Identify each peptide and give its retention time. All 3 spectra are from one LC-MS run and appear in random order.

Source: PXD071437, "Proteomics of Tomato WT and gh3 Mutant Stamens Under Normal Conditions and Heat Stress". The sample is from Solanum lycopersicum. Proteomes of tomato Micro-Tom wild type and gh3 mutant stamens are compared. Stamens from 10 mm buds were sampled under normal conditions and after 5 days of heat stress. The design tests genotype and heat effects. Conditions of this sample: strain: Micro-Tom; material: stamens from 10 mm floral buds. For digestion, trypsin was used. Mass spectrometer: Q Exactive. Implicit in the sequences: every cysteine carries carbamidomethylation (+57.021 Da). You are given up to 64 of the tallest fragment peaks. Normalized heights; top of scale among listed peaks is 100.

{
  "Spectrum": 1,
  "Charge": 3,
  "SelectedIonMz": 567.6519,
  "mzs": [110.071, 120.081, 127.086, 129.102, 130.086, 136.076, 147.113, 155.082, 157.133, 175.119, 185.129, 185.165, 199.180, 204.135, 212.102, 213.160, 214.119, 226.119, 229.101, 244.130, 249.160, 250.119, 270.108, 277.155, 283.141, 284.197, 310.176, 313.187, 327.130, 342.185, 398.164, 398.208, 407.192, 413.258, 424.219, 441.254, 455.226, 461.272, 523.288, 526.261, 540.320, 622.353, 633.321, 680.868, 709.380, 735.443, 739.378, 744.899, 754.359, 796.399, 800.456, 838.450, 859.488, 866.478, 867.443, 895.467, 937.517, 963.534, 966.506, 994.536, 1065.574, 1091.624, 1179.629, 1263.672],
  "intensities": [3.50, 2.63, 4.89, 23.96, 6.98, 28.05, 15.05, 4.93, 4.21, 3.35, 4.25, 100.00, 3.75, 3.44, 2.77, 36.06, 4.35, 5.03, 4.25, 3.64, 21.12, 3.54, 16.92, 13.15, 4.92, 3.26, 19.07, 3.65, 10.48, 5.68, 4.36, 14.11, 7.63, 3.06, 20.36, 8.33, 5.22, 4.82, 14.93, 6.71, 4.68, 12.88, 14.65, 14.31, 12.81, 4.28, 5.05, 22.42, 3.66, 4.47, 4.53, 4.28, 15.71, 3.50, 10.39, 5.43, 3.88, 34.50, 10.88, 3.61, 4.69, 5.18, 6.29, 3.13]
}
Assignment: VIAGPGDKPMIVVNYK (high)
Fragment assignments:
| m/z | ion |
|---|---|
| 147.11 | y1 +K |
| 310.18 | y2 +Y |
| 424.22 | y3 +N |
| 523.29 | y4 +V |
| 622.35 | y5 +V |
| 735.44 | y6 +I |
| 866.48 | y7 +M |
| 963.53 | y8 +P |
| 1091.62 | y9 +K |
| 1263.67 | y11 +GD |
| 680.87 | y12^2 +P |
| 709.38 | y13^2 +G |
| 744.90 | y14^2 +A |
| 213.16 | b2 +VI |
| 284.20 | b3 +A |
| 966.51 | b10 |
| 129.10 | y1-H2O |
| 130.09 | y1-NH3 |
| 407.19 | y3-NH3 |
| 185.17 | a2 |
| 127.09 | internal GP-CO |
| 155.08 | internal GP |
| 157.13 | internal IA-CO |
| 185.13 | internal IA |
| 212.10 | internal GPG |
| 214.12 | internal VN |
| 226.12 | internal AGP |
| 229.10 | internal PM |
| 244.13 | internal DK |
| 270.11 | internal PGD |
| 283.14 | internal AGPG |
| 313.19 | internal VVN |
| 327.13 | internal GPGD |
| 342.19 | internal PMI |
| 441.25 | internal PMIV |
| 540.32 | internal PMIVV |
| 136.08 | imm. Y |
Eluted at 60.6 min

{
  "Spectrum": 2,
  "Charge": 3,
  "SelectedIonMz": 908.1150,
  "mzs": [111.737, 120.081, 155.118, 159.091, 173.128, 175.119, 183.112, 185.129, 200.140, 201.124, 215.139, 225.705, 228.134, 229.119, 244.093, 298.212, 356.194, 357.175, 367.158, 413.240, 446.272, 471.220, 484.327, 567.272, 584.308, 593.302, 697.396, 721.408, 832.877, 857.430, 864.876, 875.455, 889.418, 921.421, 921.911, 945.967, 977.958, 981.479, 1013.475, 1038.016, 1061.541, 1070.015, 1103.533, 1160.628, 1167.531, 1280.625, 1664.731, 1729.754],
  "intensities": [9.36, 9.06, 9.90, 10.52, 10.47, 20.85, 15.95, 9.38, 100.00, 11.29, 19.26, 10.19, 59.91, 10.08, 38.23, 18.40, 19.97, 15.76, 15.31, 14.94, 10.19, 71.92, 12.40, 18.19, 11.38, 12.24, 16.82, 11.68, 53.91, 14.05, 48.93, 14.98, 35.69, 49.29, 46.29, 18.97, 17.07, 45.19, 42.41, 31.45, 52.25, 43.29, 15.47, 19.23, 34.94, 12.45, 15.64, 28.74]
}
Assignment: NLQDIIAILGM[+15.9949]DELSEDDKM[+15.9949]TVAR (high)
Fragment assignments:
| m/z | ion |
|---|---|
| 175.12 | y1 +R |
| 446.27 | y4 +TVA |
| 593.30 | y5 +M[+15.9949] |
| 721.41 | y6 +K |
| 1167.53 | y10 |
| 1280.63 | y11 +L |
| 864.88 | y15^2 |
| 921.42 | y16^2 +L |
| 977.96 | y17^2 +I |
| 1013.48 | y18^2 +A |
| 1070.02 | y19^2 +I |
| 228.13 | b2 +NL |
| 356.19 | b3 +Q |
| 471.22 | b4 +D |
| 584.31 | b5 +I |
| 697.40 | b6 +I |
| 1103.53 | y10-CH4SO |
| 832.88 | y15-CH4SO^2 |
| 889.42 | y16-CH4SO^2 |
| 945.97 | y17-CH4SO^2 |
| 981.48 | y18-CH4SO^2 |
| 1038.02 | y19-CH4SO^2 |
| 567.27 | b5-NH3 |
| 200.14 | a2 |
| 173.13 | internal LS-CO |
| 183.11 | internal LS-H2O |
| 185.13 | internal IA |
| 201.12 | internal LS |
| 229.12 | internal DI |
| 244.09 | internal QD |
| 298.21 | internal IIA |
| 357.18 | internal LQD |
| 413.24 | internal DIIA |
Eluted at 102.5 min

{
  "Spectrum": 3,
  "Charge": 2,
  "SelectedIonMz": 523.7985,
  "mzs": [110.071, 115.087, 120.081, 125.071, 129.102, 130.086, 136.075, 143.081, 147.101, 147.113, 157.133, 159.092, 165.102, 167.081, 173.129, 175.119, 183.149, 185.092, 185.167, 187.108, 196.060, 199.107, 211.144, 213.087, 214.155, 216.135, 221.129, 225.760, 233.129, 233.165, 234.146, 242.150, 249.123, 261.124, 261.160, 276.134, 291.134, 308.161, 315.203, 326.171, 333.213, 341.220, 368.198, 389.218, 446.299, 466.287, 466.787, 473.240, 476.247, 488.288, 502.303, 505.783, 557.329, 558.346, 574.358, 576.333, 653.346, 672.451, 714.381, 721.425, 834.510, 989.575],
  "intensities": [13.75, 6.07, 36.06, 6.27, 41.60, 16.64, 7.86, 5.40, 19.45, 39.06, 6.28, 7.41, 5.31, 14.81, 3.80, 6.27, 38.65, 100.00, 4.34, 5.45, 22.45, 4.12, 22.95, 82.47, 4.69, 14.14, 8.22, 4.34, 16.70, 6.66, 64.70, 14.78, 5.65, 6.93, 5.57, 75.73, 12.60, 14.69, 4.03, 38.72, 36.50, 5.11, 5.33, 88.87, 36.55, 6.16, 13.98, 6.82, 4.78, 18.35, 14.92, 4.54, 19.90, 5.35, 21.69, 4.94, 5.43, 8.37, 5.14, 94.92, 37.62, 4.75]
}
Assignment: DPLFQLVSK (high)
Fragment assignments:
| m/z | ion |
|---|---|
| 147.11 | y1 +K |
| 234.15 | y2 +S |
| 333.21 | y3 +V |
| 446.30 | y4 +L |
| 574.36 | y5 +Q |
| 721.43 | y6 +F |
| 834.51 | y7 +L |
| 466.29 | y8^2 +P |
| 213.09 | b2 +DP |
| 326.17 | b3 +L |
| 473.24 | b4 +F |
| 714.38 | b6 +QL |
| 129.10 | y1-H2O |
| 130.09 | y1-NH3 |
| 216.14 | y2-H2O |
| 315.20 | y3-H2O |
| 557.33 | y5-NH3 |
| 308.16 | b3-H2O |
| 185.09 | a2 |
| 183.15 | internal PL-CO |
| 187.11 | internal VS |
| 211.14 | internal PL |
| 214.16 | internal QL-CO |
| 233.17 | internal LF-CO |
| 242.15 | internal QL |
| 261.16 | internal LF |
| 276.13 | internal FQ |
| 341.22 | internal QLV |
| 389.22 | internal LFQ |
| 488.29 | internal FQLV |
| 502.30 | internal LFQL |
| 120.08 | imm. F |
Eluted at 74.4 min